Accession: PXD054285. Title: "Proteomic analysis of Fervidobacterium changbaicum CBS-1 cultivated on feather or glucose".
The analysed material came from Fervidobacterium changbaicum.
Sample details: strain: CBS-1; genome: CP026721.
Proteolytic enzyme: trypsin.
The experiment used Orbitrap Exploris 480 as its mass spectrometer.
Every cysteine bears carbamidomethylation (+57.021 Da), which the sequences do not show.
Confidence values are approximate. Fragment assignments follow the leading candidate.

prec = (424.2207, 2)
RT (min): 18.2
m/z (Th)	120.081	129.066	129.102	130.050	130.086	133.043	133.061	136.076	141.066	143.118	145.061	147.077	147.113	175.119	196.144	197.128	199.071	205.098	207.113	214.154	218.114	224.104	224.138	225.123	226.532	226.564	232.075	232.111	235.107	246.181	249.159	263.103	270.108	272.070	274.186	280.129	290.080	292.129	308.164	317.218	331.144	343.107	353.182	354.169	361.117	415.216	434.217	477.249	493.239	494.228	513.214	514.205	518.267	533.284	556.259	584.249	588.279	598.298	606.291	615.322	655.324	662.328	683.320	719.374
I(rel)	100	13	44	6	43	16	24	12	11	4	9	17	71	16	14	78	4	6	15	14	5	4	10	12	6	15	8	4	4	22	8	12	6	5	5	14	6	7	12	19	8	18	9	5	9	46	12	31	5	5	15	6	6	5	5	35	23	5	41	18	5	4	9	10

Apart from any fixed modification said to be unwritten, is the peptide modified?
Negative.

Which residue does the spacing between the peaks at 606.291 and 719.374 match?
The residue matching the gap of 113.083 is leucine or isoleucine (L/I), residue mass 113.084.

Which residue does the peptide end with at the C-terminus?
That is lysine (K).

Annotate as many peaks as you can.
m/z 147.113: y1 +K
m/z 246.181: y2 +V
m/z 317.218: y3 +A
m/z 477.249: y4 +C
m/z 606.291: y5 +E
m/z 719.374: y6 +L
m/z 129.102: y1-H2O
m/z 130.086: y1-NH3
m/z 588.279: y5-H2O
m/z 224.138: b2-H2O
m/z 225.123: b2-NH3
m/z 353.182: b3-H2O
m/z 354.169: b3-NH3
m/z 513.214: b4-H2O
m/z 584.249: b5-H2O
m/z 683.320: b6-H2O
m/z 214.154: a2
m/z 415.216: precursor-H2O++
m/z 232.075: int(CA)
m/z 272.070: int(EC-H2O)
m/z 290.080: int(EC)
m/z 331.144: int(CAV)
m/z 343.107: int(ECA-H2O)
m/z 361.117: int(ECA)
m/z 133.043: immonium C(cam)

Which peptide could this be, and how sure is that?
QLECAVK, 99%

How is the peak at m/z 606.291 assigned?
The signal at m/z 606.291 is annotated y5: the last 5 residues (ECAVK), charge 1+.

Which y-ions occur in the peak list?
y1, y2, y3, y4, y5 and y6.